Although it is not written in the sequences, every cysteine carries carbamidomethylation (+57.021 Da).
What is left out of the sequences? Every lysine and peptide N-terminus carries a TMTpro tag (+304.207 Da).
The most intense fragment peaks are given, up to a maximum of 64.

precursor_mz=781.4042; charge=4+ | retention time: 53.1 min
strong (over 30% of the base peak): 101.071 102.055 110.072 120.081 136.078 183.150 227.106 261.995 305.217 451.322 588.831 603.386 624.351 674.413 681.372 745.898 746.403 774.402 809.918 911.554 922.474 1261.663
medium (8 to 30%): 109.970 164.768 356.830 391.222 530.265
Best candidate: RLSLESEGANEGATAAPELSALEEAFR
ID confidence: high
Chemical formula: C127[13C]7H217N35[15N]2O48
Calculated mass: 3121.5852 Da
Intensity explained: 53%
Backbone bonds with an ion: 8 of 26
Source protein: Tubulin polymerization-promoting protein (Tppp, Q7TQD2)
Protein positions: 29-55
Species: Mus musculus
Measured neutral mass: 3121.588 Da
Fragment annotation:
* 102.055 = E immonium
* 120.081 = F immonium
* 305.217 = intact tag
* 588.831 = b8²⁺
* 624.351 = b9²⁺
* 681.372 = b10²⁺
* 745.898 = b11²⁺
* 746.403 = b11²⁺ 13C
* 774.402 = b12²⁺
* 809.918 = b13²⁺
* 922.474 = y8
* 1261.663 = y11

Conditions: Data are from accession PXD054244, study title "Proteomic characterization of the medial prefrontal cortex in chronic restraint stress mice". Origin (species): Mus musculus. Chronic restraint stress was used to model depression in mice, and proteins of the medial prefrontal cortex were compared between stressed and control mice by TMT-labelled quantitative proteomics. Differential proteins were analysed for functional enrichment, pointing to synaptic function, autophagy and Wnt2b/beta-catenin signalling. Sample conditions: material: medial prefrontal cortex. Proteins were subjected to digestion with trypsin. Spectra were acquired on Orbitrap Fusion Lumos.